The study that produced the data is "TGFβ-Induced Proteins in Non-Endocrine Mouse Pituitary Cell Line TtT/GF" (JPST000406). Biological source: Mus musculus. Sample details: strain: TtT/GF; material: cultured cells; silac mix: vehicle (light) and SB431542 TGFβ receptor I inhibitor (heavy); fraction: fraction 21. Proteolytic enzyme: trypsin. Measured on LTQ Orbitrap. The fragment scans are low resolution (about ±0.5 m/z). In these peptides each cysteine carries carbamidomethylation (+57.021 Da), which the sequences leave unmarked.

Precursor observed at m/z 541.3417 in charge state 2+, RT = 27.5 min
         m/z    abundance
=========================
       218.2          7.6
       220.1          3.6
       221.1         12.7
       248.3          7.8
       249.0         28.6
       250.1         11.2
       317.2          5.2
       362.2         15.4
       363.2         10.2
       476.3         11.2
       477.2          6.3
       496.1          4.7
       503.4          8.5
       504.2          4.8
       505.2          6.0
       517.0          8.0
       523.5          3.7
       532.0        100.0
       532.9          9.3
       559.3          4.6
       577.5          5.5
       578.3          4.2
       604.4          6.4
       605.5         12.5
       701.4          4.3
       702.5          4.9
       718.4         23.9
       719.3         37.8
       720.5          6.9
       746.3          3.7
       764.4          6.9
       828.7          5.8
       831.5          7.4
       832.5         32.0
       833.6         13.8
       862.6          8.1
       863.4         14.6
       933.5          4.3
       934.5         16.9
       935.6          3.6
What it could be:
- R(+6)SLLNEPIK(+6) | 85%
Formula: C35[13C]12H84N14O14
Calculated monoisotopic mass: 1080.6694 Da
Mass error: -0.5 ppm
Share of listed intensity explained: 45%
Cleavages seen: 3 of 8
Organism: Mus musculus
Measured neutral mass: 1080.669 Da
Fragment assignments: {"719.3": "y6", "832.5": "y7", "250.1": "b2", "476.3": "b4", "363.2": "y3 or b3", "532.0": "precursor-H2O++", "720.5": "y6 isotope", "833.6": "y7 isotope"}